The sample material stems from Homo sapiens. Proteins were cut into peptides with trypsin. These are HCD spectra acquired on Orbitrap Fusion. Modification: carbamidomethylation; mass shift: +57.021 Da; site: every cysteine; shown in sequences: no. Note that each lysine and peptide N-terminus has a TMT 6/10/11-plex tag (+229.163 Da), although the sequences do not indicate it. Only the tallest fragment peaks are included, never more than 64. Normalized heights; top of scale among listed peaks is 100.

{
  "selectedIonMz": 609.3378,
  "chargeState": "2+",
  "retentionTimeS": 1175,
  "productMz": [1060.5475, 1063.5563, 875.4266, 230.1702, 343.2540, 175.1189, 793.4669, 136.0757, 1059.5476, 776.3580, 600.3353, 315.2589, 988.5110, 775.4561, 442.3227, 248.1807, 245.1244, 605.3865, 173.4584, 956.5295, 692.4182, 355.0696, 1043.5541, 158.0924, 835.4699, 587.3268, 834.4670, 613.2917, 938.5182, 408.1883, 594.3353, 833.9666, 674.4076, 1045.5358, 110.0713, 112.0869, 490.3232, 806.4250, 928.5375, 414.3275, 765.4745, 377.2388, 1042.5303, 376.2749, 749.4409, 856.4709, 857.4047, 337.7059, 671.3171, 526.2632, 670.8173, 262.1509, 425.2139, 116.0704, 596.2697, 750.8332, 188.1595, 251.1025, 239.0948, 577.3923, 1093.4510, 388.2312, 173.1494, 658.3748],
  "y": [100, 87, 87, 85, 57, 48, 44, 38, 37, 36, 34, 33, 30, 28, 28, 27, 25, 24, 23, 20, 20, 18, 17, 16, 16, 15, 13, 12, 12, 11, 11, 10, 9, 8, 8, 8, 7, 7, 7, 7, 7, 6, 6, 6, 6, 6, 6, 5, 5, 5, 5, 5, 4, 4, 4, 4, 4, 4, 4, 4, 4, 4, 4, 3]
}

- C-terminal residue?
  Arginine, R.

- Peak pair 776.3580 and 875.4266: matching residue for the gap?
  A difference of 99.0686 is observed; it matches valine (V), residue mass 99.0684.

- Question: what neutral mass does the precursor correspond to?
  1216.661 Da, where the mass equals 2 times (m/z − 1.00728).

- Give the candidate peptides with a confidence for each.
  IVYSTYSR, probability 0.99

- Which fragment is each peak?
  {"875.4266": "y7", "230.1702": "whole tag", "343.2540": "b1", "175.1189": "y1", "793.4669": "b5", "136.0757": "Imm-Y", "776.3580": "y6", "600.3353": "prec-18^2+", "315.2589": "a1", "775.4561": "b5-18", "442.3227": "b2", "245.1244": "y2-17", "605.3865": "b3", "956.5295": "b6", "692.4182": "b4", "1043.5541": "b7", "158.0924": "y1-17", "613.2917": "y5", "938.5182": "b6-18", "408.1883": "y3-17", "674.4076": "b4-18", "112.0869": "Imm-R-17", "928.5375": "a6", "414.3275": "a2", "765.4745": "a5", "526.2632": "y4", "262.1509": "y2", "425.2139": "y3", "596.2697": "y5-17", "251.1025": "int YS", "577.3923": "a3"}

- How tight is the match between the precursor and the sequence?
  Calc. m/z 609.3400, error -3.6 ppm.

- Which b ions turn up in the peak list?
  b1, b2, b3, b4, b5, b6 and b7.

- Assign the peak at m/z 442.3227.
  m/z 442.3227 represents b2, namely the first 2 residues (IV), charge 1+.